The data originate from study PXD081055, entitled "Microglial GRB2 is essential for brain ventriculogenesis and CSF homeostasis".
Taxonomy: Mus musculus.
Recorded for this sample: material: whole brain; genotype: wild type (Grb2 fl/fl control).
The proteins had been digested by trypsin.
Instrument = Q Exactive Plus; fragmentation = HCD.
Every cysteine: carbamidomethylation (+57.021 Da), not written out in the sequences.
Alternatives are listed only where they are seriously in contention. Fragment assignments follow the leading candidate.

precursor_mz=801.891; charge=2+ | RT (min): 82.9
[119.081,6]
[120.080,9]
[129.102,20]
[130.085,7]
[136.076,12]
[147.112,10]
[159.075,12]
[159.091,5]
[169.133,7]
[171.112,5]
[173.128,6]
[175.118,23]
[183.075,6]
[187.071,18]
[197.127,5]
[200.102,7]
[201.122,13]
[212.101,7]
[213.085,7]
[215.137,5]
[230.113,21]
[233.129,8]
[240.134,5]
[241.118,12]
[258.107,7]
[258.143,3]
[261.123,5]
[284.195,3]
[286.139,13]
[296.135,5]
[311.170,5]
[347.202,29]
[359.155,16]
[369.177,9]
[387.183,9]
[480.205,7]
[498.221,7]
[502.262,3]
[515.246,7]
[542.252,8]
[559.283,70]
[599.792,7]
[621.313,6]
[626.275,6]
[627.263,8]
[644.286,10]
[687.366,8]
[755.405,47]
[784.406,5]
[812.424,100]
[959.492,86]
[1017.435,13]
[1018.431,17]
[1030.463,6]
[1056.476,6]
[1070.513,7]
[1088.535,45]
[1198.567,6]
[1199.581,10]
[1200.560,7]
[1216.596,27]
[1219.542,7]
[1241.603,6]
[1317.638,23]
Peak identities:
175.118,y1+
347.202,y3+
559.283,y5+
755.405,y7+
812.424,y8+
959.492,y9+
1088.535,y10+
1216.596,y11+
1317.638,y12+
187.071,b2+
286.139,b3+
387.183,b4+
515.246,b5+
644.286,b6+
542.252,y5-NH3+
599.792,y11-H2O++
369.177,b4-H2O+
498.221,b5-NH3+
626.275,b6-H2O+
627.263,b6-NH3+
159.075,a2+
258.143,a3+
169.133,internal PV-CO
171.112,internal AV
173.128,internal VT-CO
197.127,internal PV
201.122,internal VT
212.101,internal TQ-H2O
213.085,internal PD
230.113,internal TQ
258.107,internal QE
359.155,internal TQE
120.080,imm. F
Ranked matches:
#1 N[+0.9840]AVTQEFGPVPDTAR | 98%
Molecular formula: C69H107N19O25 | Calculated monoisotopic mass: 1601.7686 Da | Explained intensity: 74% | Cleavages seen: 10 of 14 | From protein: Aconitate hydratase, mitochondrial (Aco2, Q99KI0) | Species: Mus musculus | Order not shown by the fragments: N1-A2, P9-V10, P11-D12, T13-A14